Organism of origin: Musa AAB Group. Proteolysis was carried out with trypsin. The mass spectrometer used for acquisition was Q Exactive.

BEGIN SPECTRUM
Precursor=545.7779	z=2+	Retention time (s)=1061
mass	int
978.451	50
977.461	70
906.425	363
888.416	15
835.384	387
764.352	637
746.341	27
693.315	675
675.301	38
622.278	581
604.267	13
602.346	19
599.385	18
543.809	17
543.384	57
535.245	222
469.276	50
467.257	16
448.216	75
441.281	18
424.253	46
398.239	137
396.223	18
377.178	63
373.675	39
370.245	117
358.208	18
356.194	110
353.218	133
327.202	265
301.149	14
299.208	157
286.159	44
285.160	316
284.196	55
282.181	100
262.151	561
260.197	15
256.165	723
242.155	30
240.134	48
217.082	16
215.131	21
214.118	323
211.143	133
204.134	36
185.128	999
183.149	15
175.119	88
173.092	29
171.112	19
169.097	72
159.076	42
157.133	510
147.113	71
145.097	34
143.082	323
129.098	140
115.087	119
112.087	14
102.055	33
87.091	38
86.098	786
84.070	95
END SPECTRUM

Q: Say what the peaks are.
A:
m/z 175.12: y_1 +R
m/z 262.15: y_2 +S
m/z 377.18: y_3 +D
m/z 448.22: y_4 +A
m/z 535.25: y_5 +S
m/z 622.28: y_6 +S
m/z 693.32: y_7 +A
m/z 764.35: y_8 +A
m/z 835.38: y_9 +A
m/z 906.43: y_10 +A
m/z 977.46: y_11 +A
m/z 185.13: b_2 +LA
m/z 256.17: b_3 +A
m/z 327.20: b_4 +A
m/z 398.24: b_5 +A
m/z 469.28: b_6 +A
m/z 604.27: y_6-H2O
m/z 675.30: y_7-H2O
m/z 746.34: y_8-H2O
m/z 373.68: y_8-H2O++
m/z 888.42: y_10-H2O
m/z 157.13: a_2
m/z 299.21: a_4
m/z 370.25: a_5
m/z 441.28: a_6
m/z 115.09: int AA-CO
m/z 143.08: int AA
m/z 159.08: int AS
m/z 214.12: int AAA
m/z 301.15: int AAAS
m/z 86.10: L/I immonium
m/z 112.09: R-NH3 immonium

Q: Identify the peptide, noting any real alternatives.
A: LAAAAASSADSR
Certainty: high

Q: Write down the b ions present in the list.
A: b2, b3, b4, b5 and b6.